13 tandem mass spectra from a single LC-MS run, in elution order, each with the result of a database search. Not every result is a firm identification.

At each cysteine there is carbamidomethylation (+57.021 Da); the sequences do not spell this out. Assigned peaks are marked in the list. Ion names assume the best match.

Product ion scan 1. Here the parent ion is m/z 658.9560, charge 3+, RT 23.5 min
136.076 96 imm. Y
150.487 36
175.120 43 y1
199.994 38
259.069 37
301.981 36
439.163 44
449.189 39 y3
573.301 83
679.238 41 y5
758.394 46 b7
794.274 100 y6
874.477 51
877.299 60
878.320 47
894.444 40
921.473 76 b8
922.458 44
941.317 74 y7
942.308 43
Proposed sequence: KTLTEQGYIM[Oxidation]DDDCNR
How sure: 90%

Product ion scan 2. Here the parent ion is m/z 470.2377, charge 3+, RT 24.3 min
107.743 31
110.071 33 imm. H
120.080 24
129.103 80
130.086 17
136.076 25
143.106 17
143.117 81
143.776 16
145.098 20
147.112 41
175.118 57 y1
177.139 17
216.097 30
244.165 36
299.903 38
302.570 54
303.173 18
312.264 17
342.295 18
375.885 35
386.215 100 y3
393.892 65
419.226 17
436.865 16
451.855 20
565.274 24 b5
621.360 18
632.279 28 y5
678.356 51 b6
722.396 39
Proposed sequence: LEHGQLVMDPNR
How sure: 90%

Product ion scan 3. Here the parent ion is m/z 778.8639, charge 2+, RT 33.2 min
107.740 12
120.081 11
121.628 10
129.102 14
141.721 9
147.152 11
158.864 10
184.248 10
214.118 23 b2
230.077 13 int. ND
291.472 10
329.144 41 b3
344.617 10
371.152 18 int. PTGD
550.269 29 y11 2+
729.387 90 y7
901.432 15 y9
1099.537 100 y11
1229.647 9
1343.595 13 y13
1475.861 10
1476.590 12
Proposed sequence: VNDEPTGDPESLAGR
How sure: 90%

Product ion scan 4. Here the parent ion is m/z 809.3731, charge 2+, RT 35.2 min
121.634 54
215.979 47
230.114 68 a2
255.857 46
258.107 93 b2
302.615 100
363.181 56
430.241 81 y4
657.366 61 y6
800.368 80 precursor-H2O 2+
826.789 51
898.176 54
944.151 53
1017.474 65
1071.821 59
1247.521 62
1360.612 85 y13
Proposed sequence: QEIDDSSADLNPTGR
How sure: 60%

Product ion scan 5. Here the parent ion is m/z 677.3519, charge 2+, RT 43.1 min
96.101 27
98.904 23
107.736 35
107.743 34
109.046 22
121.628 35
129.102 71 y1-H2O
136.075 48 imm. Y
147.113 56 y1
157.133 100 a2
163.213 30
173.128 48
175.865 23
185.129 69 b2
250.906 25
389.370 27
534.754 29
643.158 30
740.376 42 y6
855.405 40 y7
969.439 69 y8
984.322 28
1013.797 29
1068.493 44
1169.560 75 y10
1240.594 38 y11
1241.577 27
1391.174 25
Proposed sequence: IASLNDSYETLK
How sure: 99%

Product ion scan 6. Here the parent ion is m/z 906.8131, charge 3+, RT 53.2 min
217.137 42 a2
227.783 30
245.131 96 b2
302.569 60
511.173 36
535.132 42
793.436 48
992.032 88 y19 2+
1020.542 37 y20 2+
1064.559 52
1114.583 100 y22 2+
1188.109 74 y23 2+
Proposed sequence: IMVFTSGPATEGPGHVVGPELKEPIR
How sure: 60%

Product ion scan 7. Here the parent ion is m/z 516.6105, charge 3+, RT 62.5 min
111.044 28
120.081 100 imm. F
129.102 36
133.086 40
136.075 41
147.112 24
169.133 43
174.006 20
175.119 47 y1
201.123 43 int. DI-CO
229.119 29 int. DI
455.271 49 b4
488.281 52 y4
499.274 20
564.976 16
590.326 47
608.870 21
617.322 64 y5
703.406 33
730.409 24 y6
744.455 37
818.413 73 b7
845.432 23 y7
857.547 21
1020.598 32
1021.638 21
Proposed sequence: RANIFTDIEALER
How sure: 99%

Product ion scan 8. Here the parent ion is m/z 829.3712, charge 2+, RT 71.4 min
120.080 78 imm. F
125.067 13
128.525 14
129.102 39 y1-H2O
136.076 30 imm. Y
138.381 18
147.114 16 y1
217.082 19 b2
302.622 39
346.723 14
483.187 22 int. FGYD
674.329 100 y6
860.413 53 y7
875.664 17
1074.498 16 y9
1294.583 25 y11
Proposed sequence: DTFGYDVWPEETAK
How sure: 90%

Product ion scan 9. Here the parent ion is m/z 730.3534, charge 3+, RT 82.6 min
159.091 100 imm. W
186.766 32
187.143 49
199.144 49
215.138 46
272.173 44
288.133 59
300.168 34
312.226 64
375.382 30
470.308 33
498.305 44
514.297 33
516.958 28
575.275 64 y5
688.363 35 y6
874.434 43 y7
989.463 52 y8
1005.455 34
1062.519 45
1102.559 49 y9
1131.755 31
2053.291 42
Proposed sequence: LSNEDWDKVIDWINENAK
How sure: 90%

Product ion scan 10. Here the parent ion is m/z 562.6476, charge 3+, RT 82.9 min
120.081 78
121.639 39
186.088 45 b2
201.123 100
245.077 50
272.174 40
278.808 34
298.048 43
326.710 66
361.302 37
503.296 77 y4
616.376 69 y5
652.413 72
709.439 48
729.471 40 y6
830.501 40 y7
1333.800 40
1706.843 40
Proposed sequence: ANVTPEMLTLLSQLR
How sure: 90%

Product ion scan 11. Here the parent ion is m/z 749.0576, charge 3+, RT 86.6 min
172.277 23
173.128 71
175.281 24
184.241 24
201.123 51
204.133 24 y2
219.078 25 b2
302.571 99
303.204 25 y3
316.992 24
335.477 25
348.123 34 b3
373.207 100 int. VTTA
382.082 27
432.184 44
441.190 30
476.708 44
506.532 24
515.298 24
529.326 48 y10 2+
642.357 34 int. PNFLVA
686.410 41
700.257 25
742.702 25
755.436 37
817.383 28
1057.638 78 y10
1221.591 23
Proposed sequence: M[Oxidation]AEYSVTTAFAPNFLVALVGK
How sure: 90%

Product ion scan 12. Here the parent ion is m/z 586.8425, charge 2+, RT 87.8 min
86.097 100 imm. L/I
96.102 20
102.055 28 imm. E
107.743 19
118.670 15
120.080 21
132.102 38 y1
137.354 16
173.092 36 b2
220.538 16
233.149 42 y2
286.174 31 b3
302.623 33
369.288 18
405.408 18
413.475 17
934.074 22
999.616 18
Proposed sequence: TALVLALEETL
How sure: 90%

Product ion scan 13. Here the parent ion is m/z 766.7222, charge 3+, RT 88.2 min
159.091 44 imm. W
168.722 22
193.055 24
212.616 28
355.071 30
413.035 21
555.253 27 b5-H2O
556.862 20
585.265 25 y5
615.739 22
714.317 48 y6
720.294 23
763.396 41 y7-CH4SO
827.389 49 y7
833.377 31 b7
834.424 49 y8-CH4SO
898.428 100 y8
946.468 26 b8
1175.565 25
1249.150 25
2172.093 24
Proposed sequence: ISWADLM[Oxidation]LLAGNVALESM[Oxidation]GFK
How sure: 90%

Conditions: Source organism: Aspergillus brasiliensis CBS 101740. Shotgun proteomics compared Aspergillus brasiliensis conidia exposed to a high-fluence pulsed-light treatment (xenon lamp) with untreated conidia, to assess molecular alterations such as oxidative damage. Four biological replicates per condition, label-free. The protein sample was treated with trypsin for digestion. Instrument | Q Exactive HF.